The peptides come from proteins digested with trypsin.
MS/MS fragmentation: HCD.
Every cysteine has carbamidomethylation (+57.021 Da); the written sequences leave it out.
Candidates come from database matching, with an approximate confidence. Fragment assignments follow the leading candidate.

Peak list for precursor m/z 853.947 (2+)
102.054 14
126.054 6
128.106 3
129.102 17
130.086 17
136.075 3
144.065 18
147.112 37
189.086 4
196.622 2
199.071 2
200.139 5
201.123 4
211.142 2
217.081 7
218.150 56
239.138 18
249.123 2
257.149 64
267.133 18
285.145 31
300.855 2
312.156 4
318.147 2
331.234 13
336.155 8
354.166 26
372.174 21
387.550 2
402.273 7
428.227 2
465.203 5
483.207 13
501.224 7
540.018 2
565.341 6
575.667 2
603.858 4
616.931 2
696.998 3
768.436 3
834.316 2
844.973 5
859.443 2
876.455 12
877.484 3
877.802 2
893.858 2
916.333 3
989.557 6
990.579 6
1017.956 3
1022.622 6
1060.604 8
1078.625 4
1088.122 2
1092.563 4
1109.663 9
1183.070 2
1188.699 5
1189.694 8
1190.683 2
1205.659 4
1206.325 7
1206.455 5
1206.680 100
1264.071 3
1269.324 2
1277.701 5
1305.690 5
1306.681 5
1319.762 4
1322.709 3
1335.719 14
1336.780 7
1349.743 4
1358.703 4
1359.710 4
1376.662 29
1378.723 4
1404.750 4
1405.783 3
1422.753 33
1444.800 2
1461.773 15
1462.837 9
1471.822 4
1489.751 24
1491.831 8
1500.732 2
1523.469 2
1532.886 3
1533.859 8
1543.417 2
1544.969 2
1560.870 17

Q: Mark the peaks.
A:
147.112,y1 +K
218.150,y2 +A
331.234,y3 +I
402.273,y4 +A
565.341,y5 +Y
1206.680,y11
1335.719,y12 +E
1422.753,y13 +S
768.436,y14++ +L
285.145,b2 +[Acetyl]-EL
372.174,b3 +S
501.224,b4 +E
1376.662,b12
1489.751,b13 +I
129.102,y1-H2O
130.086,y1-NH3
200.139,y2-H2O
201.123,y2-NH3
1404.750,y13-H2O
267.133,b2-H2O
354.166,b3-H2O
483.207,b4-H2O
144.065,a1
257.149,a2
189.086,int ST
199.071,int SE-H2O
217.081,int SE
102.054,immonium E
136.075,immonium Y

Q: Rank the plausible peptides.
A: [Acetyl]-ELSEPSSTRIYAIAK [99%]

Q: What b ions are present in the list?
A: b2, b3, b4, b12 and b13.

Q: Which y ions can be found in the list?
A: y1, y2, y3, y4, y5, y11, y12, y13 and y14.